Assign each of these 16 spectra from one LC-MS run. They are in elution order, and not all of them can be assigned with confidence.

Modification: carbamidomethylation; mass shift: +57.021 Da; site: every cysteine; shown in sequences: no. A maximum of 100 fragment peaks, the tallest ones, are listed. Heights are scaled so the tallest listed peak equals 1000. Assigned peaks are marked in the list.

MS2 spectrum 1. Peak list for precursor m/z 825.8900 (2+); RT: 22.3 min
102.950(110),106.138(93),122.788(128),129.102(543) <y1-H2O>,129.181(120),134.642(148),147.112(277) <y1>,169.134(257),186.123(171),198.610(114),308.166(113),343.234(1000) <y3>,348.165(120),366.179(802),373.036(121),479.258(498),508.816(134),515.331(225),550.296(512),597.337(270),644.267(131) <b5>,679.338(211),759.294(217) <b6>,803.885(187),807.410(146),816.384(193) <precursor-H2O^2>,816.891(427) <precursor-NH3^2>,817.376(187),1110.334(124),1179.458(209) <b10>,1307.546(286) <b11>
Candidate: QRDEDDEAYGKPVK as its M+1 isotope - 0.90
PTMs: none
Molecular formula: C69H108N20O27
Theoretical neutral mass: 1648.7693 Da
Cleavages seen: 5 of 13
Observed mass: 1649.765 Da (M+1 peak)
Stretches of unproven order: Q1-D5, E7-G10, P12-V13

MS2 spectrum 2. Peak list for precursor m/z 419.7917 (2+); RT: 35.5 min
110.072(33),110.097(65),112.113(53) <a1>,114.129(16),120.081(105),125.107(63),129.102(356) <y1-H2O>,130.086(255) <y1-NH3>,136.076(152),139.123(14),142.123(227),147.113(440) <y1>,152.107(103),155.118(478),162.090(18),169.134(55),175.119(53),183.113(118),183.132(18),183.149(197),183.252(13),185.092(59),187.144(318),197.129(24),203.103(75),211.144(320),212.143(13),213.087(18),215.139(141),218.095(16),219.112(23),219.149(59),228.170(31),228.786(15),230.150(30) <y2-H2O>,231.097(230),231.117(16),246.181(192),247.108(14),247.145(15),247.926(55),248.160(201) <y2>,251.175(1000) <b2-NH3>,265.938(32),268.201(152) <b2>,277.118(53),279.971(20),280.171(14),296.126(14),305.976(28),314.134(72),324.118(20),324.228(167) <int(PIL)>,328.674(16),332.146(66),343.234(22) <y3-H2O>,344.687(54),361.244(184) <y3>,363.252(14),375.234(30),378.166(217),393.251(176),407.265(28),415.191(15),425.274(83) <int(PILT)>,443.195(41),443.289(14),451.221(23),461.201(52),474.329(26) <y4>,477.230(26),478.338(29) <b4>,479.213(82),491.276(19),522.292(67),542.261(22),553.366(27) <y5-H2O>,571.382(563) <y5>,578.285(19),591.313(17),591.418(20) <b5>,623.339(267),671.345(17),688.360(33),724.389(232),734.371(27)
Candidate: [Delta:H(2)C(2)]-LKPILTK - 0.80 or none of these - 0.20
Observed mass: 837.569 Da

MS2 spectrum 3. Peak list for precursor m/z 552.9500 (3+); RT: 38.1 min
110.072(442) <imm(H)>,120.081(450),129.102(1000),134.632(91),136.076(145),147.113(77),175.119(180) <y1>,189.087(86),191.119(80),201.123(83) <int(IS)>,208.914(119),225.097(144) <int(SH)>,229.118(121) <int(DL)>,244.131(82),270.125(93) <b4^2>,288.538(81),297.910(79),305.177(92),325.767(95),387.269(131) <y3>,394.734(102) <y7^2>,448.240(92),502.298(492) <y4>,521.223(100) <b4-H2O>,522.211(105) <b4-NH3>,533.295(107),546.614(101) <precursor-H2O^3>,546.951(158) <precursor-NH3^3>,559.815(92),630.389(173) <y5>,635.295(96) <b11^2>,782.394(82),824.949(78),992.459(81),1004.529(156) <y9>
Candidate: QWSHISESAKDLVR as its M+1 isotope - 0.85 or Q[Deamidated]WSHISESAKDLVR - 0.15
A deamidated peptide is hard to tell from a heavier isotope of the unmodified one.
PTMs: none
Molecular formula: C72H114N22O23
Theoretical neutral mass: 1654.8427 Da
Cleavages seen: 7 of 13
Observed mass: 1655.828 Da (M+1 peak)
Stretches of unproven order: Q1-H4, S6-E7, S8-A9, L12-V13

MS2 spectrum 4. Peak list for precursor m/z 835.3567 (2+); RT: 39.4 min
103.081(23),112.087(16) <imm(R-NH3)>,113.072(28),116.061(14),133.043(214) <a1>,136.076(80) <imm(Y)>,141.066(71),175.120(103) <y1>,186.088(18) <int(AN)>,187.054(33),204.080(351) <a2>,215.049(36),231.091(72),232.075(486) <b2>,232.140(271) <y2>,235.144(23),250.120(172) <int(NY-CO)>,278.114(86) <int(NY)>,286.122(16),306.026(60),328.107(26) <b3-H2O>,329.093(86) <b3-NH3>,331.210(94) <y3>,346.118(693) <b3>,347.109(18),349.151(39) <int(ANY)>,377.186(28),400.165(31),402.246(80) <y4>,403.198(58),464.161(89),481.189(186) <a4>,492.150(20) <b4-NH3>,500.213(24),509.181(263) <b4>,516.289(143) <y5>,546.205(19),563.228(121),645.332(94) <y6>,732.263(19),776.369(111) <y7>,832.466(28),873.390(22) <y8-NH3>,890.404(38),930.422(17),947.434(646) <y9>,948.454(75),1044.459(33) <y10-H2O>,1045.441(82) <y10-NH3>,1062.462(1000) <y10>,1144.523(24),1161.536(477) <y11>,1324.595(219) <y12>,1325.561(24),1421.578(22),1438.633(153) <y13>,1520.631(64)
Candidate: CANYVN[Deamidated]GNMENAVGR - 0.99
PTMs: deamidation on N6
Molecular formula: C66H104N22O25S2
Theoretical neutral mass: 1668.6984 Da
Cleavages seen: 12 of 14
Observed mass: 1668.699 Da
Stretches of unproven order: C1-A2, G7-N8

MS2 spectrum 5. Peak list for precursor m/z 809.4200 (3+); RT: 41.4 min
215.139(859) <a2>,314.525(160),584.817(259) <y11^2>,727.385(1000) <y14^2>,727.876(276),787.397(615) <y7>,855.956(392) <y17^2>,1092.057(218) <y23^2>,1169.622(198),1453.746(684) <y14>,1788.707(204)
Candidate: ELSGGAEAGTVPTSPGKVPEDSLAR as its M+1 isotope - 0.60 or none of these - 0.40
Observed mass: 2425.238 Da (M+1 peak)

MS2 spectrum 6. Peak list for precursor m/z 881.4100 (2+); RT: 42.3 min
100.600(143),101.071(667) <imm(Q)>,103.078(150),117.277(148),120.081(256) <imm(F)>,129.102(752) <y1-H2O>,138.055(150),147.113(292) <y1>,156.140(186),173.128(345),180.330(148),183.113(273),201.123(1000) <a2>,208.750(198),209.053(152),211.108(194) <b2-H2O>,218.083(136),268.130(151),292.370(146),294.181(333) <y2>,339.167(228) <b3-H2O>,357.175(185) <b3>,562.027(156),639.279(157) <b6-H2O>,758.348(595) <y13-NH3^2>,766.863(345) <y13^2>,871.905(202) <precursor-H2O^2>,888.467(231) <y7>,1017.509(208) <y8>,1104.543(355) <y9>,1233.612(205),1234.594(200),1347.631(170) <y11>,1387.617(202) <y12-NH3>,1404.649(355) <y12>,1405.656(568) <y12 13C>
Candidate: EVQGNESEAFRGYFK as its M+1 isotope - 0.99
PTMs: none
Molecular formula: C78H113N21O26
Theoretical neutral mass: 1759.8166 Da
Cleavages seen: 8 of 14
Observed mass: 1760.805 Da (M+1 peak)
Stretches of unproven order: E1-V2, N5-E6, A9-Y13

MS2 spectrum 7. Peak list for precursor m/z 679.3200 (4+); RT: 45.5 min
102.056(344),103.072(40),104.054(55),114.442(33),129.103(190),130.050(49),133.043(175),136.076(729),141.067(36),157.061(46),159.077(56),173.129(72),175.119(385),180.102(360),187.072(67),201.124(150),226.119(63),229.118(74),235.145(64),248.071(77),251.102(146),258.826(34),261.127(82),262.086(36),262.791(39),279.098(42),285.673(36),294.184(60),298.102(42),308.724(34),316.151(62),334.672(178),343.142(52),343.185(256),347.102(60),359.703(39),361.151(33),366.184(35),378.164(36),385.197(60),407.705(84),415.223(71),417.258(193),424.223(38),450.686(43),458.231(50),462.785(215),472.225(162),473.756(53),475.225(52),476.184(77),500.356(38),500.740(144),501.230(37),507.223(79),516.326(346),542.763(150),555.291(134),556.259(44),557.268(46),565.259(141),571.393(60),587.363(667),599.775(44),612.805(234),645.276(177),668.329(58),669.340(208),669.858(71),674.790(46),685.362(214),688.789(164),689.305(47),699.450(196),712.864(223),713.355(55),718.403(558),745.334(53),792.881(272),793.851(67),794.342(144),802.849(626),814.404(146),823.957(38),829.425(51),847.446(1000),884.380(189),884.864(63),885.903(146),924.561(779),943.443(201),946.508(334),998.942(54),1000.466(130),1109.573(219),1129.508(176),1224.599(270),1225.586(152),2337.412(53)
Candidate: no confident match
Observed mass: 2713.251 Da

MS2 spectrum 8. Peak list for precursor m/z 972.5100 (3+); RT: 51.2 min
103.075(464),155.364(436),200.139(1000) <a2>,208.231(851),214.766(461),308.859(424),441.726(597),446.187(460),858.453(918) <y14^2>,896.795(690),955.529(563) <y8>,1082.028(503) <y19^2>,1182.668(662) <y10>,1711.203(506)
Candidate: NLPAKDITGSSDPYCIVKVDNEPIIR as its M+1 isotope - 0.55 or none of these - 0.45
Observed mass: 2914.508 Da (M+1 peak)

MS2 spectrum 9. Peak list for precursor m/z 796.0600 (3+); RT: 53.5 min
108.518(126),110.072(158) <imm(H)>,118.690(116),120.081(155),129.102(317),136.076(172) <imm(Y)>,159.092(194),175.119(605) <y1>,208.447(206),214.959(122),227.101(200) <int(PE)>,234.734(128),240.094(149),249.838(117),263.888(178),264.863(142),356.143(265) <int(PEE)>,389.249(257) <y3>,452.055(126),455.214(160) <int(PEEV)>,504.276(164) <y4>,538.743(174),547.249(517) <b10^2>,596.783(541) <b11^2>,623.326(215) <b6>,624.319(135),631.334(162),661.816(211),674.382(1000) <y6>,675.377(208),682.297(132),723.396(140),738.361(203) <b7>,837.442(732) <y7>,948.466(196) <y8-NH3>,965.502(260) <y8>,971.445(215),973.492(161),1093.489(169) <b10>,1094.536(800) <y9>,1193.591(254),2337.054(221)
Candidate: SKHNGVDPEEVVEQYGIDTIR as its M+1 isotope - 0.99
PTMs: none
Molecular formula: C102H161N29O37
Theoretical neutral mass: 2384.1608 Da
Cleavages seen: 11 of 20
Observed mass: 2385.158 Da (M+1 peak)
Stretches of unproven order: S1-V6, P8-E10, G16-I17, T19-I20

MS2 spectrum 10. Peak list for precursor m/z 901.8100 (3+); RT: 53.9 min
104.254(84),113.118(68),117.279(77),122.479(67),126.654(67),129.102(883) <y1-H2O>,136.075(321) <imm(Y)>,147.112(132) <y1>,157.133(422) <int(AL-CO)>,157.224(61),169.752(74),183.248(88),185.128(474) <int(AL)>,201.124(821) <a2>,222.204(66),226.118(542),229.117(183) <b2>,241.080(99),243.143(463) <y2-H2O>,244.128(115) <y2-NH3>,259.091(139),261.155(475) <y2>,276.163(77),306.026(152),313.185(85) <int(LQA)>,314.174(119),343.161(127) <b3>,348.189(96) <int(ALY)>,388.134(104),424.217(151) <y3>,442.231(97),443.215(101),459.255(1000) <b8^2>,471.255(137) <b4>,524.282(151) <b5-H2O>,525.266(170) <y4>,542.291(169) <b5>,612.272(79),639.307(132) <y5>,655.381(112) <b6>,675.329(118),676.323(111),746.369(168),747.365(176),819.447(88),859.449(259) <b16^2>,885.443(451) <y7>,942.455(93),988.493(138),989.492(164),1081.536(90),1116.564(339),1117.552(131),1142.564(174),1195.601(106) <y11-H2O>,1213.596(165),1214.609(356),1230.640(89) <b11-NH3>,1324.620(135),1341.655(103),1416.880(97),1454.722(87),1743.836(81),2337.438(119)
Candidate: DINKALYVSDKLQAGTVFVNTYNK as its M+2 isotope - 0.95
PTMs: none
Molecular formula: C122H193N31O38
Theoretical neutral mass: 2700.4123 Da
Cleavages seen: 13 of 23
Observed mass: 2702.408 Da (M+2 peak)
Stretches of unproven order: D1-I2, Y7-V8, S9-T16, F18-V19

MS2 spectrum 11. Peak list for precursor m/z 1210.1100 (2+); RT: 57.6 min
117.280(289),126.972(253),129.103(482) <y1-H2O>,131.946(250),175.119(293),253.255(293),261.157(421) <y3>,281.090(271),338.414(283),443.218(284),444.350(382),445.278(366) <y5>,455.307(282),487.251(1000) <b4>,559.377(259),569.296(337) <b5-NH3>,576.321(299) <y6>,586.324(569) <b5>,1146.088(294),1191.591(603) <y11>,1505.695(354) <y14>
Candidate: TEKQVVVEGQEPANFWMALGGK as its M+1 isotope - 0.85 or none of these - 0.15
PTMs: none
Molecular formula: C108H168N28O33S
Theoretical neutral mass: 2417.2049 Da
Cleavages seen: 7 of 21
Observed mass: 2418.205 Da (M+1 peak)
Stretches of unproven order: T1-Q4, V6-E8, G9-E11, P12-W16, A18-L19, G20-K22

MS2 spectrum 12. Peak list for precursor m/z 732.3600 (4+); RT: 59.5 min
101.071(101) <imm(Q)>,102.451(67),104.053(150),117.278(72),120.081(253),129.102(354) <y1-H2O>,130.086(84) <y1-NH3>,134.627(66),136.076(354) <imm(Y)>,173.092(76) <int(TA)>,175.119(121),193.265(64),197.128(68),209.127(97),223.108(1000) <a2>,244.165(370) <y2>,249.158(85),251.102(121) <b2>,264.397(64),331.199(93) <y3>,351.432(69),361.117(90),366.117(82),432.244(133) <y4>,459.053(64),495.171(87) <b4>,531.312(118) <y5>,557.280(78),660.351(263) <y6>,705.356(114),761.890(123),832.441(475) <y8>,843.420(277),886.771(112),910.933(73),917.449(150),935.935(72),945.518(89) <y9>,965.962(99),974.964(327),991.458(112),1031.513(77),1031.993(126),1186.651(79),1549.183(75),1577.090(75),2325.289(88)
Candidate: SYEDLKAELGNSRDWSQITAEVTSPK as its M+2 isotope - 0.45 or SYEDLKAELGN[Deamidated]SRDWSQITAEVTSPK as its M+1 isotope - 0.35 or SYEDLKAELGNSRDWSQ[Deamidated]ITAEVTSPK as its M+1 isotope - 0.10
A deamidated peptide is hard to tell from a heavier isotope of the unmodified one.
Observed mass: 2925.411 Da (M+2 peak)

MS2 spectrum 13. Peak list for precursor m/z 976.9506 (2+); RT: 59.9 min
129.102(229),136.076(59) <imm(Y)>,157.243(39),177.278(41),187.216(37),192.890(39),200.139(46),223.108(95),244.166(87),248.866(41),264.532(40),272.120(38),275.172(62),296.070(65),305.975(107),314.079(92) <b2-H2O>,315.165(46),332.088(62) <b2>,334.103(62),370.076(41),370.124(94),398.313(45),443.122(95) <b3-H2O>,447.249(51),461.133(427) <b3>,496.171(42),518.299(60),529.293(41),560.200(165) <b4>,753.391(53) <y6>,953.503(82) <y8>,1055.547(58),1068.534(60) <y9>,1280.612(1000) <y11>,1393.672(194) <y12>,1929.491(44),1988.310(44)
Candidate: [Acetyl]-ECEVLPDDTVSTLYNR - 0.40 or none of these - 0.60
Observed mass: 1951.887 Da

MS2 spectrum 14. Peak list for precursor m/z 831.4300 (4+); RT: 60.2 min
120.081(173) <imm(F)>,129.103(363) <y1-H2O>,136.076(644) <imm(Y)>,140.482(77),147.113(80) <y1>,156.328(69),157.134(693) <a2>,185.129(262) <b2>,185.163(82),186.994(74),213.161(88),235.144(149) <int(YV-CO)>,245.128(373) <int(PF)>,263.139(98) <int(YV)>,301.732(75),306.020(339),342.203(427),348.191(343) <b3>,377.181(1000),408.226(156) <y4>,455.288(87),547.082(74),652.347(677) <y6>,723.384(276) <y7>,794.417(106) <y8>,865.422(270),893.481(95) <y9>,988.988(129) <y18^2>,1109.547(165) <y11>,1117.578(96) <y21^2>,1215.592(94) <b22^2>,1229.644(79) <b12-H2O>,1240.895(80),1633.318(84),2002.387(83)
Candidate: ALYVSDKLQAGTVFVN[Deamidated]TYNKTDVAAPFGGFK - 0.35 or ALYVSDKLQAGTVFVNTYN[Deamidated]KTDVAAPFGGFK - 0.30 or ALYVSDKLQAGTVFVNTYNKTDVAAPFGGFK as its M+1 isotope - 0.05 or none of these - 0.30
Observed mass: 3321.691 Da

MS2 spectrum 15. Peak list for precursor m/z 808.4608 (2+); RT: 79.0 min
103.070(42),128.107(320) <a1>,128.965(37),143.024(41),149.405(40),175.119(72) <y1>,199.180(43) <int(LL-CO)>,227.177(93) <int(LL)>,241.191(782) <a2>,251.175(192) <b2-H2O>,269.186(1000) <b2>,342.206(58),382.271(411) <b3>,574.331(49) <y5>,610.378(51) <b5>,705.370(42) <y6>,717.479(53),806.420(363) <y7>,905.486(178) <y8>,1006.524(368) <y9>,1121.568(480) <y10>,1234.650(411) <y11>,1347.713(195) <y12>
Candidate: [Acetyl]-LLLLDTVTMQVTAR - 0.85 or none of these - 0.15
PTMs: acetylation on the N-terminus
Molecular formula: C71H126N18O22S
Theoretical neutral mass: 1614.9015 Da
Cleavages seen: 9 of 13
Observed mass: 1614.907 Da
Stretches of unproven order: L1-L2, Q10-A13

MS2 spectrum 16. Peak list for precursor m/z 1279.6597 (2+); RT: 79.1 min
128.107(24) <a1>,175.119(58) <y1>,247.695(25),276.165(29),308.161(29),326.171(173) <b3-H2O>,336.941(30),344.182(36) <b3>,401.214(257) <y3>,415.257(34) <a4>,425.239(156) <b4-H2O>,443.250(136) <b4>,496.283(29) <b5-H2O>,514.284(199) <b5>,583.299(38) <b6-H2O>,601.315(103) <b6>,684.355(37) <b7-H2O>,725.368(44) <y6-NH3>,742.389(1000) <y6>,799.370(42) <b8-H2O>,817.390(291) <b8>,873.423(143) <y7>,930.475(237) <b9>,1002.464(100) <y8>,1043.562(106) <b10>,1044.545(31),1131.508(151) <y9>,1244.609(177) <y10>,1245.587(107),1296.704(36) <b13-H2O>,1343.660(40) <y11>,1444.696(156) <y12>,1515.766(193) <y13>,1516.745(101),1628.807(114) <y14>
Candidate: [Acetyl]-LSTVASTDILATVLEEMPPFPER - 0.90
PTMs: acetylation on the N-terminus
Molecular formula: C114H184N26O38S
Theoretical neutral mass: 2557.2986 Da
Cleavages seen: 16 of 22
Observed mass: 2557.305 Da
Stretches of unproven order: L1-T3, T7-D8, P18-F20, P21-E22

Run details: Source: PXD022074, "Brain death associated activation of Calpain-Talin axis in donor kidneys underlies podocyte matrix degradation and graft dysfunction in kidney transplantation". The analysed material came from Homo sapiens. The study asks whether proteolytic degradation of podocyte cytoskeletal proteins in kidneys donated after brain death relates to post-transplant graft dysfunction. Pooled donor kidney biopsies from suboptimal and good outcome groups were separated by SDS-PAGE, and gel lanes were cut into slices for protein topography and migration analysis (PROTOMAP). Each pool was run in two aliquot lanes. Sample details: run type: fraction series; material: kidney cortex biopsy, pooled; fraction: gel slice 08. Digestion was done with trypsin. Spectrometer: Q Exactive HF.